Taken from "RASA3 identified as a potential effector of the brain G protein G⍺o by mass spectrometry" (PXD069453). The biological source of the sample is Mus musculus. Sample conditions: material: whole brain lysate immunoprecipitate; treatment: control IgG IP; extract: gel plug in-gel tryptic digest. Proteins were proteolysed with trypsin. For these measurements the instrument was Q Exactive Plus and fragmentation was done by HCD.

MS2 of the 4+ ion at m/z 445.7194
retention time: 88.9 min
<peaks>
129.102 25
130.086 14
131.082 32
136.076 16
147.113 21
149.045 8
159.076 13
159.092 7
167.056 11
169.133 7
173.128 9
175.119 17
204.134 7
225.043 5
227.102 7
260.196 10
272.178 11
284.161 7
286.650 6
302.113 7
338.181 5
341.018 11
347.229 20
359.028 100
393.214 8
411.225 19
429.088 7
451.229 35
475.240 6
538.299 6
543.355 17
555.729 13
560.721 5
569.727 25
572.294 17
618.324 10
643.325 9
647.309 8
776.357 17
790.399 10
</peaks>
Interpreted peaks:
m/z 129.102: y_1-H2O
m/z 130.086: y_1-NH3
m/z 131.082: a_2
m/z 136.076: imm(Y)
m/z 147.113: y_1
m/z 159.076: b_2
m/z 260.196: y_2
m/z 272.178: y_5++
m/z 284.161: PVS internal
m/z 347.229: y_3
m/z 543.355: y_5
m/z 560.721: b_11-H2O++
m/z 569.727: b_11++
m/z 647.309: y_11++
Proposed peptide: SAASGIPYHSEVPVSLK + a calcium ion in place of two protons (+37.947 Da) (site open)
P(correct): 0.40
Neutral mass: 1778.848 Da